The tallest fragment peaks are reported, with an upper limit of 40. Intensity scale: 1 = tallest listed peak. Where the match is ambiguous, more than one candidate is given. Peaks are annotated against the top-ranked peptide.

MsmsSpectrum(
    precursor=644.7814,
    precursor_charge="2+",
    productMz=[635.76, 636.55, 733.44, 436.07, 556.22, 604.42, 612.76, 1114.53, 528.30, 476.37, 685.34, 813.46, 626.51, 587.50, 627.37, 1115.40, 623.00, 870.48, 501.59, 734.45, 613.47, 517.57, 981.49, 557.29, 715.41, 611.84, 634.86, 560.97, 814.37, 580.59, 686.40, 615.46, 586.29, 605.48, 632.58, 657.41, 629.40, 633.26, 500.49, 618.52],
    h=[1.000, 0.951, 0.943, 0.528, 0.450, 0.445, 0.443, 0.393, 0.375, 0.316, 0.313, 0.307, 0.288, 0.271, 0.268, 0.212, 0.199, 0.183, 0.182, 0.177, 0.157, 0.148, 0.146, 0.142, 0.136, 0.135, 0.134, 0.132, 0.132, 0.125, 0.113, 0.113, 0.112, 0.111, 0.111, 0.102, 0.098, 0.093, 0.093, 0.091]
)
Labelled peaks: 476.37 is y4; 604.42 is y5; 733.44 is y6; 870.48 is y7; 436.07 is y7++; 517.57 is y8++; 560.97 is y9++; 556.22 is b5; 685.34 is b6; 813.46 is b7; 500.49 is b9++; 1114.53 is b10; 715.41 is y6-H2O; 981.49 is b9-H2O; 635.76 is precursor-H2O++; 557.29 is b5 isotope; 605.48 is y5 isotope; 686.40 is b6 isotope; 734.45 is y6 isotope; 814.37 is b7 isotope; 1115.40 is b10 isotope
Top hit: (-nh3)-QGSYHEQSVDR (confidence 0.99)
PTMs: ammonia loss on the N-terminus
Mass error: +0.2 ppm
Source protein: Filaggrin (FLG, P20930)
Residues the ladder does not order: Q1-G2, S8-V9

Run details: The sample analysed here came from Homo sapiens. Sample details: strain: BT474; material: isolated integrin-associated adhesion complexes. The peptides were measured on LTQ FT. Fragments were measured at unit resolution, so match them within 0.5 m/z.